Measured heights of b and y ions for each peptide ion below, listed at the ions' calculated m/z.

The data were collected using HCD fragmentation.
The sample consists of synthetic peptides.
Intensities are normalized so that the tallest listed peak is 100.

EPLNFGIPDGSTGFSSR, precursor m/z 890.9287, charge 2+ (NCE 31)
1554.755 2 <y15>
1441.671 6 <y14>
1327.628 9 <y13>
1180.559 22 <y12>
1123.538 5 <y11>
1010.454 100 <y10>
913.401 3 <y9>
798.374 21 <y8>
771.404 3 <b7>
741.353 1 <y7>
658.320 4 <b6>
654.321 2 <y6>
601.298 3 <b5>
553.273 2 <y5>
505.731 3 <y10++>
454.230 3 <b4>
349.183 2 <y3>
340.187 1 <b3>
227.103 2 <b2>
175.119 2 <y1>

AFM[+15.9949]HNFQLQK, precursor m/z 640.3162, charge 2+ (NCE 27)
1133.520 33 <b9>
1061.520 18 <y8>
1005.461 55 <b8>
914.484 79 <y7>
892.377 47 <b7>
777.425 53 <y6>
764.318 24 <b6>
663.382 25 <y5>
617.250 19 <b5>
604.798 46 <y9++>
567.263 9 <b9++>
531.263 100 <y8++>
516.314 14 <y4>
503.207 16 <b4>
457.746 32 <y7++>
446.692 19 <b7++>
388.255 32 <y3>
366.148 18 <b3>
275.171 33 <y2>
219.113 23 <b2>
147.113 47 <y1>

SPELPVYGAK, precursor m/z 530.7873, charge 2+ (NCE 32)
973.535 2 <y9>
876.483 26 <y8>
747.440 29 <y7>
634.356 100 <y6>
537.303 4 <y5>
487.271 45 <y9++>
438.235 21 <y4>
427.219 9 <b4>
317.682 9 <y6++>
314.135 56 <b3>
275.171 10 <y3>
218.150 2 <y2>
185.092 29 <b2>
147.113 4 <y1>

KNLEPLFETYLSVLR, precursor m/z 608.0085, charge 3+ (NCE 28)
1235.631 8 <b10>
1127.609 6 <y9>
1072.567 17 <b9>
980.541 20 <y8>
971.520 22 <b8>
851.499 42 <y7>
842.477 27 <b7>
750.451 47 <y6>
718.377 2 <b12++>
695.409 61 <b6>
674.861 3 <b11++>
669.377 5 <y11++>
618.319 3 <b10++>
587.388 91 <y5>
582.325 11 <b5>
564.308 3 <y9++>
536.787 17 <b9++>
486.263 12 <b8++>
485.272 23 <b4>
474.303 100 <y4>
426.253 4 <y7++>
421.742 6 <b7++>
387.271 18 <y3>
375.729 6 <y6++>
356.229 2 <b3>
348.208 2 <b6++>
294.197 4 <y5++>
291.666 2 <b5++>
288.203 8 <y2>
175.119 9 <y1>

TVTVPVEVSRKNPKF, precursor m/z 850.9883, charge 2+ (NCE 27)
1310.743 14 <b12>
1300.737 100 <y11>
1196.700 4 <b11>
1104.616 5 <y9>
975.573 5 <y8>
876.505 5 <y7>
768.449 20 <b14++>
750.930 24 <y13++>
700.406 12 <y12++>
655.875 3 <b12++>
650.872 80 <y11++>
505.277 6 <y4>
401.239 10 <b4>
391.234 20 <y3>
302.171 51 <b3>
294.181 3 <y2>
201.123 24 <b2>

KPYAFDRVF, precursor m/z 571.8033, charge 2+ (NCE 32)
1014.504 100 <y8>
917.452 63 <y7>
754.388 49 <y6>
722.351 2 <b6>
683.351 19 <y5>
607.324 2 <b5>
536.283 7 <y4>
507.756 29 <y8++>
489.264 4 <b8++>
460.255 3 <b4>
439.730 5 <b7++>
421.256 15 <y3>
389.218 5 <b3>
226.155 13 <b2>
166.086 4 <y1>